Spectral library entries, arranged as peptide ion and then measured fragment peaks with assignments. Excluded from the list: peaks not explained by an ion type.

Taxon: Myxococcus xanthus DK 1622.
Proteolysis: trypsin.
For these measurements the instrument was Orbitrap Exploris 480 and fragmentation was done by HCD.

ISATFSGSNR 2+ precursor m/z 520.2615
254.150	29	b3-18
260.124	8	int SAT
272.163	4	b3
334.162	6	y6^2+
345.214	2	a4
355.199	9	b4-18
373.209	7	b4
375.681	9	y7-18^2+
384.684	2	y7^2+
411.199	13	y8-18^2+
416.186	3	y4-17
433.216	26	y4
454.714	14	y9-18^2+
503.220	5	y5-17
511.261	6	p-18^2+
511.751	5	p-17^2+
650.293	3	y6-17
667.316	87	y6
750.348	4	y7-18
751.339	2	y7-17
768.363	69	y7
821.388	7	y8-18
822.373	4	y8-17
839.401	88	y8
908.417	18	y9-18
926.434	100	y9
Estimated probability: 0.99

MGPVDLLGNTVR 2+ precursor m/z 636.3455
254.150	6	int GPV
274.187	3	y2
286.122	19	b3
312.155	21	int PVD
342.203	2	int DLL
357.195	20	a4
358.206	2	y3-17
369.178	13	int GPVD
375.237	4	y3
385.190	4	b4
425.241	9	int PVDL
489.279	6	y4
500.215	10	b5
529.271	3	y5-17
533.308	3	y10-18^2+
538.324	3	int PVDLL
542.312	44	y10^2+
546.300	69	y5
570.821	9	y11^2+
595.342	3	int PVDLLG
627.344	3	p-18^2+
627.833	3	p-17^2+
642.357	2	y6-17
659.384	57	y6
726.381	3	b7
755.438	2	y7-17
772.468	39	y7
870.473	4	y8-17
887.495	100	y8
986.564	22	y9
1083.616	8	y10
1140.642	16	y11
Estimated probability: 0.99

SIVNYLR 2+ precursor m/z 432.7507
271.176	3	y2-17
288.203	5	y2
300.192	1	b3
324.182	2	y5-17^2+
327.200	4	int IVN
332.694	1	y5^2+
377.182	3	int VNY
391.197	1	int NYL
451.266	9	y3
548.282	3	y4-17
565.310	40	y4
664.378	100	y5
Estimated probability: 0.98

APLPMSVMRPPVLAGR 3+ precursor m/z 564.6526
282.180	7	b3
470.929	23	y13^3+
508.626	2	y14^3+
540.978	2	y15^3+
548.327	2	y10^2+
591.842	17	y11^2+
657.360	10	y12^2+
697.380	3	y13-17^2+
705.889	100	y13^2+
709.434	3	y7
762.431	20	y14^2+
810.956	2	y15^2+
Estimated probability: 0.99